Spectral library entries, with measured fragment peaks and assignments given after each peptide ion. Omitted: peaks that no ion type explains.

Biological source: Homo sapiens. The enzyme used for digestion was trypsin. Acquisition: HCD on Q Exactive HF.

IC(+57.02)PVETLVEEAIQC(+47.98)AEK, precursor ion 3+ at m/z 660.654
(147.114; 87) (y1)
(241.084; 21) (y4-17^2+)
(258.147; 55) (y2-18)
(274.124; 49) (b2)
(276.157; 100) (y2)
(326.173; 44) (internal-PVE)
(347.194; 60) (y3)
(480.173; 34) (y4-18)
(486.205; 19) (internal-C(+57.02)PVE)
(498.183; 66) (y4)
(540.302; 27) (internal-PVETL)
(608.249; 34) (y5-18)
(682.328; 58) (b6-18)
(700.339; 73) (b6)
(795.414; 38) (b7-18)
(810.374; 30) (y7)
(813.426; 59) (b7)
(912.484; 27) (b8)
Estimated probability: 90%